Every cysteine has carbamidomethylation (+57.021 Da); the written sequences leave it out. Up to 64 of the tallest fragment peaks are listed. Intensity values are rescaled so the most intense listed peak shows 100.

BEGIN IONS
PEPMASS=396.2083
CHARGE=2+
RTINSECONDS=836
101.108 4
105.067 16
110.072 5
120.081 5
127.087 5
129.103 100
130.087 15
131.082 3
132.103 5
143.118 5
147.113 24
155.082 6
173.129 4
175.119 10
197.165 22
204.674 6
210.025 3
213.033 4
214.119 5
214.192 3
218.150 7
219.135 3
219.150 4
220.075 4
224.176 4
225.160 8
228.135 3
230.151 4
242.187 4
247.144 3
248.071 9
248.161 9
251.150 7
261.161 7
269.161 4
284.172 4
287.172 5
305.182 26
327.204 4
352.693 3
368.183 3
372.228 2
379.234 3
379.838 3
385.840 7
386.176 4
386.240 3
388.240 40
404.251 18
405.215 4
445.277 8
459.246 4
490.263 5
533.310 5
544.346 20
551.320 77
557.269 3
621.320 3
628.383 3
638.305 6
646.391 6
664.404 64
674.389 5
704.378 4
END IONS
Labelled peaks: Imm-K 101.108, y1-H2O 129.103, y1-NH3 130.087, y1 147.113, y2 218.150, a2 220.075, b2 248.071, y6(2+) 352.693, y4 445.277, y5 544.346, y6 704.378
Interpretation: SCVNLAK, probable
Modified residues: only the fixed ones
Elemental formula: C32H58N10O11S
Calculated monoisotopic mass: 790.4007 Da
Intensity explained: 30%
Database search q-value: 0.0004
Source protein: Serine/threonine-protein kinase greatwall (MASTL, Q96GX5)
Species: Homo sapiens
Measured neutral mass: 790.402 Da
Apparently also in the isolation window: KIFVGTK (2+), giving b2 242.187, y2 248.161, y3 305.182, y4 404.251, y5 551.320, b6 646.391, y6 664.404

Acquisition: Organism: Homo sapiens. Recorded for this sample: strain: NB4; material: cells; extract: neutravidin pulldown of biotinylated proteins; method: BioID, label-free DDA, Q Exactive HF-X. Protease for the digest: trypsin. Fragmented using HCD.